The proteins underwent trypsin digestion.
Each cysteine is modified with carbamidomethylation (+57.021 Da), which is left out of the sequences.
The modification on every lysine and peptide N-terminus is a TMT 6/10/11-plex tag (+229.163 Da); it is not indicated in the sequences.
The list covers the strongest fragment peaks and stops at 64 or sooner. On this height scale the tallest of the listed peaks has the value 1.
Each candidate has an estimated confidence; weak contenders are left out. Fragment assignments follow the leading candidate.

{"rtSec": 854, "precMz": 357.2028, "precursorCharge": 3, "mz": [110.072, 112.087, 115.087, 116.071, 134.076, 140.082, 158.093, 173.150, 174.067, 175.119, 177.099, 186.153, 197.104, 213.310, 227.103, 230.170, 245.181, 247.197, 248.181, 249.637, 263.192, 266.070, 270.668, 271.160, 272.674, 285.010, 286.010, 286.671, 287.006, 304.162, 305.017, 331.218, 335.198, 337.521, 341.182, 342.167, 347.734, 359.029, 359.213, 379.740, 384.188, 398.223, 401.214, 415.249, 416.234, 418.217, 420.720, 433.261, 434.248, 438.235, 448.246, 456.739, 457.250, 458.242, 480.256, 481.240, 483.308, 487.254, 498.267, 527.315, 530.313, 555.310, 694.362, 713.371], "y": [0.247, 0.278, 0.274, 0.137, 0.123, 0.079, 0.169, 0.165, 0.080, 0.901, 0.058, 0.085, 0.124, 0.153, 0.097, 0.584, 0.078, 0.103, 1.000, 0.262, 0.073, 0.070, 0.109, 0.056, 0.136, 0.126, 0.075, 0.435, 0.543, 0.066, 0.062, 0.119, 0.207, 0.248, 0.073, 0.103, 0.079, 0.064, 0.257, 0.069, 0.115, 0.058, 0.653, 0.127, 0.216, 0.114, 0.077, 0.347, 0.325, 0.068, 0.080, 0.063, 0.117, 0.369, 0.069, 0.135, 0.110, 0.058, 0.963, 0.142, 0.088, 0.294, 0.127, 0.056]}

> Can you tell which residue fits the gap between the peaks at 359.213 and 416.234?
The peaks are 57.021 apart, matching glycine (G) with residue mass 57.021.

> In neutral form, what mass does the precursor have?
Using (m/z − 1.00728) × 3, the mass is 1068.587 Da.

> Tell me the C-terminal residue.
It is arginine (R).

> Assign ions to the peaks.
175.12	y1 +R
304.16	y2 +E
401.21	y3 +P
498.27	y4 +P
249.64	y4++
359.21	b1 +E
416.23	b2 +G
286.67	b3++ +R
335.20	b4++ +P
448.25	b6++ +PE
158.09	y1-NH3
384.19	y3-NH3
480.26	y4-H2O
481.24	y4-NH3
694.36	y6-NH3
398.22	b2-H2O
555.31	b3-NH3
331.22	a1
227.10	internal PE
112.09	immonium R-NH3
230.17	intact tag

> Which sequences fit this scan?
- EGRPPER [confident]